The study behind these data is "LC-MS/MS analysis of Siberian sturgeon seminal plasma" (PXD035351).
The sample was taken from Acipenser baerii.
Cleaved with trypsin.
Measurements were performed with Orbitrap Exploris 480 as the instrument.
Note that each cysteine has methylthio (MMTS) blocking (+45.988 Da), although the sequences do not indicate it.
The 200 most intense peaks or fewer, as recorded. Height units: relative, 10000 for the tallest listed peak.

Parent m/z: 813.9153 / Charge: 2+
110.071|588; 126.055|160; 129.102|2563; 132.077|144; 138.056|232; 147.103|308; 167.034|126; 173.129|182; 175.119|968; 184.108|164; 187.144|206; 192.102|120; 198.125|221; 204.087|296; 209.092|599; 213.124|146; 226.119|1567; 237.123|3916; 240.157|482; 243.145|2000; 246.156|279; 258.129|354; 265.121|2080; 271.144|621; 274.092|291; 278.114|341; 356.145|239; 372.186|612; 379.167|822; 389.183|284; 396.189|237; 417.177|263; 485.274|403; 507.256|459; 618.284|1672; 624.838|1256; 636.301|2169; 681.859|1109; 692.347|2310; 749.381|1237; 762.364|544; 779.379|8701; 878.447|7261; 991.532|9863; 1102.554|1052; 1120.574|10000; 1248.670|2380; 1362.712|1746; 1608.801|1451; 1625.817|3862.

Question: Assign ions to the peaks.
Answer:
175.119 y1
246.156 y2
692.347 y6
779.379 y7
878.447 y8
991.532 y9
1120.574 y10
1248.670 y11
624.838 y11++
1362.712 y12
681.859 y12++
265.121 b2
507.256 b4
636.301 b5
749.381 b6
1102.554 y10-H2O
618.284 b5-H2O
237.123 a2
243.145 internal NK
278.114 internal YN
372.186 internal NKE
485.274 internal NKEL

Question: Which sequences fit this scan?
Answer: TYNKELVSGNQFAR (very strong)

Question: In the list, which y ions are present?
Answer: y1, y2, y6, y7, y8, y9, y10, y11 and y12.